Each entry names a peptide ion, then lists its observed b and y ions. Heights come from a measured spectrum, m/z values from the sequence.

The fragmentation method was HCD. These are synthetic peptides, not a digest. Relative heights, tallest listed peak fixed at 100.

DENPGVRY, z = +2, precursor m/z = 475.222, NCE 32
591.32|100 [y5]
245.08|34 [b2]
296.17|27 [y5^2]
705.37|27 [y6]
494.27|15 [y4]
338.18|7 [y2]
359.12|6 [b3]
437.25|4 [y3]
353.19|2 [y6^2]
182.08|2 [y1]
768.36|1 [b7]
456.17|1 [b4]
513.19|1 [b5]
834.41|1 [y7]
384.69|1 [b7^2]
612.26|1 [b6]

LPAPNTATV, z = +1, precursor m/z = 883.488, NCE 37
602.31|100 [y6]
211.14|98 [b2]
282.18|49 [b3]
219.13|44 [y2]
379.23|14 [b4]
493.28|13 [b5]
770.40|13 [y8]
505.26|8 [y5]
665.36|7 [b7]
594.32|7 [b6]
673.35|6 [y7]
391.22|4 [y4]
290.17|4 [y3]

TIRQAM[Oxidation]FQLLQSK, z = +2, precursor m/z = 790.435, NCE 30
234.14|100 [y2]
1218.67|90 [b10]
496.75|83 [b8^2]
1105.58|77 [b9]
362.20|52 [y3]
992.50|50 [b8]
475.29|44 [y4]
553.29|38 [b9^2]
147.11|30 [y1]
717.37|25 [b6]
717.38|25 [b12^2]
371.24|15 [b3]

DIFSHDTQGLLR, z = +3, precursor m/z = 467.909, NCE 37
802.44|100 [y7]
687.41|66 [y6]
470.25|58 [y8^2]
458.31|45 [y4]
175.12|35 [y1]
513.77|23 [y9^2]
586.37|19 [y5]
288.20|13 [y2]
229.12|12 [b2]
939.50|12 [y8]
401.29|6 [y3]
1026.53|5 [y9]
715.30|3 [b6]
816.35|1 [b7]
600.28|1 [b5]

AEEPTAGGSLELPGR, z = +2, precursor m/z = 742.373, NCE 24
577.81|100 [y12^2]
329.19|31 [y3]
885.48|29 [y9]
1154.62|19 [y12]
642.33|14 [y13^2]
201.09|14 [b2]
442.28|10 [y4]
599.27|10 [b6]
330.13|9 [b3]
956.52|9 [y10]
828.46|8 [y8]
571.32|6 [y5]
684.40|4 [y6]
1057.56|4 [y11]
771.44|4 [y7]
1042.47|3 [b11]
656.29|3 [b7]
528.23|2 [b5]
1283.66|2 [y13]
529.29|1 [y11^2]
232.14|1 [y2]
913.43|1 [b10]
800.34|1 [b9]
713.31|1 [b8]
427.18|1 [b4]
175.12|1 [y1]
706.85|1 [y14^2]
478.76|1 [y10^2]
1252.61|1 [b13]

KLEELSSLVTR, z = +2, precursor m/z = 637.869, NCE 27
1033.55|100 [y9]
662.38|80 [y6]
1146.64|65 [y10]
904.51|41 [y8]
242.19|39 [b2]
775.47|39 [y7]
613.36|25 [b5]
371.23|25 [b3]
575.35|23 [y5]
500.27|15 [b4]
175.12|14 [y1]
276.17|12 [y2]
375.24|10 [y3]
488.32|7 [y4]
700.39|6 [b6]
999.57|5 [b9]
573.82|4 [y10^2]
900.50|4 [b8]
1100.62|4 [b10]
787.42|2 [b7]
517.28|1 [y9^2]
550.81|1 [b10^2]

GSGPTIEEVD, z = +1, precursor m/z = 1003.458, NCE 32
513.27|100 [b6]
771.35|86 [b8]
642.31|74 [b7]
870.42|65 [b9]
400.18|57 [b5]
233.11|43 [y2]

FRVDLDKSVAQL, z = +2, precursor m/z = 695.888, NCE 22
630.34|100 [b11^2]
1131.62|41 [b10]
1060.58|33 [b9]
260.16|26 [y2]
746.38|24 [b6]
331.20|19 [y3]
874.48|17 [b7]
873.50|15 [y8]
518.27|14 [b4]
631.36|12 [b5]
566.31|11 [b10^2]
304.18|8 [b2]
645.39|7 [y6]
132.10|7 [y1]

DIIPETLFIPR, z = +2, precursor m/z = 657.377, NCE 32
972.55|100 [y8]
229.12|45 [b2]
486.78|32 [y8^2]
746.46|27 [y6]
532.32|13 [y4]
875.50|12 [y7]
272.17|9 [y2]
645.41|8 [y5]
385.26|5 [y3]
1085.64|4 [y9]
543.32|4 [y9^2]
342.20|4 [b3]
175.12|2 [y1]
929.50|1 [b8]
669.35|1 [b6]